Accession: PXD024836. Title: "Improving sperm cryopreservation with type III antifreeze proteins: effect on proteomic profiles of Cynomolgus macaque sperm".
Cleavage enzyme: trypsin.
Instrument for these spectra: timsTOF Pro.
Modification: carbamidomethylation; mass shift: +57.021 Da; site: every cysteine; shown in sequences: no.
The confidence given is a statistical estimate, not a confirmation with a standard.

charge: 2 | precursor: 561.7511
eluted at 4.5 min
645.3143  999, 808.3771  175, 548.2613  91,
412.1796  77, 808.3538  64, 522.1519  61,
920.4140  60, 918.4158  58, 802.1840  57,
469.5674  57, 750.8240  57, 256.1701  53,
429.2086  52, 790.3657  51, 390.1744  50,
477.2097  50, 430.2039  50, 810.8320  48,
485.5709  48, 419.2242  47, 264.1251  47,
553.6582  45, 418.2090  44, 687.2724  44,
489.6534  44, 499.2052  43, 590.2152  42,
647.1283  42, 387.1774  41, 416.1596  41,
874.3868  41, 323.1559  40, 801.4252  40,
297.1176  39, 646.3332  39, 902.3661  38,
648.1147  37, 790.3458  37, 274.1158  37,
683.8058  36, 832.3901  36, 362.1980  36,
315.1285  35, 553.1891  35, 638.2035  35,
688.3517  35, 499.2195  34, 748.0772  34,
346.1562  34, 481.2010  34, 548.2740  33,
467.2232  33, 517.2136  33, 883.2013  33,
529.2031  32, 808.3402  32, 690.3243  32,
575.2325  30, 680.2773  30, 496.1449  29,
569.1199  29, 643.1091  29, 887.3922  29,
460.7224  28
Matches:
1. GEQYPEGQSK 99%
Molecular formula: C47H71N13O19
Theoretical neutral mass: 1121.4989 Da
Mass error: -10.0 ppm
Explained intensity: 44%
Backbone bonds with an ion: 5 of 9
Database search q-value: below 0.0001
Measured neutral mass: 1121.488 Da
Interpreted peaks: 297.1176 b3-H2O, 315.1285 b3, 323.1559 y6(2+), 362.1980 y3, 412.1796 int PEGQ, 419.2242 y4, 548.2613 y5, 575.2325 b5, 645.3143 y6, 790.3657 y7-H2O, 808.3771 y7, 918.4158 y8-H2O